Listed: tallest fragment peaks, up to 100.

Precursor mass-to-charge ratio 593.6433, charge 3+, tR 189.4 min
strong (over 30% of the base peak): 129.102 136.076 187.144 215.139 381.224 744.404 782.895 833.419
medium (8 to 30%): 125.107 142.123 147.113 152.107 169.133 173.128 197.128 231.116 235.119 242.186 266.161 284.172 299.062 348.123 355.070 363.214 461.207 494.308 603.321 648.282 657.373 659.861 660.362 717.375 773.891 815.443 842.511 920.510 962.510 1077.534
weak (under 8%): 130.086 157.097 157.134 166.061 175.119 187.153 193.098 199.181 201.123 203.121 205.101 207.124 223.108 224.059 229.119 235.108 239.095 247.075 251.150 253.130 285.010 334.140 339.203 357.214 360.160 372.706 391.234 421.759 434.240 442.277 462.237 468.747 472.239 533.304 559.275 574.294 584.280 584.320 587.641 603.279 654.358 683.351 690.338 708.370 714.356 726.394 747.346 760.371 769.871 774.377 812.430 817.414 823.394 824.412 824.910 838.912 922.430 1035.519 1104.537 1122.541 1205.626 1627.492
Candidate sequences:
- LTMDLKDFASYLPHK, probability 99%
Chemical formula: C82H127N19O23S; Precursor error: +0.4 ppm; Intensity explained: 70%; Protein match: TEP1-F (Tep4, M9PDR0); Organism: Drosophila melanogaster; Observed mass: 1777.908 Da
Annotation: 129.102: y1-H2O+, 130.086: y1-NH3+, 136.076: immonium Y, 147.113: y1+, 187.144: a2+, 197.128: b2-H2O+, 201.123: internal DL-CO, 207.124: internal PH-CO, 215.139: b2+, 229.119: internal DL, 235.119: internal PH, 242.186: internal LK, 247.075: internal MD, 266.161: y2-H2O+, 284.172: y2+, 334.140: internal DFA, 348.123: internal TMD, 357.214: internal DLK, 360.160: internal MDL, 363.214: y3-H2O+, 372.706: y6++, 381.224: y3+, 461.207: b4+, 462.237: internal KDFA, 472.239: internal DLKD, 494.308: y4+, 574.294: b5+, 587.641: prec-H2O+++, 603.321: y10++, 657.373: y5+, 659.861: y11++, 660.362: y11++ M+1, 708.370: y12-H2O++, 717.375: y12++, 726.394: y6-H2O+, 744.404: y6+, 773.891: y13-H2O++, 774.377: y13-NH3++, 782.895: y13++, 815.443: y7+, 817.414: b7+, 824.412: y14-H2O++, 824.910: y14-NH3++, 833.419: y14++, 962.510: y8+, 1035.519: b9+, 1077.534: y9+, 1104.537: b10-H2O+, 1122.541: b10+, 1205.626: y10+

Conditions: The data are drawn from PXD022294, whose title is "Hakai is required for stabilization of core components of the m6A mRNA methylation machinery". Sample organism: Drosophila melanogaster. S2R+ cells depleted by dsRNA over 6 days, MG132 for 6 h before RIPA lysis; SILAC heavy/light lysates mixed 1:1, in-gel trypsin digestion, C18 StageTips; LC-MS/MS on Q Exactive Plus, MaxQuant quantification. Sample conditions: strain: S2R+; material: cells; genotype: control knockdown (lacZ dsRNA). enzyme=trypsin. The instrument in this experiment was Q Exactive Plus; ions were fragmented by HCD.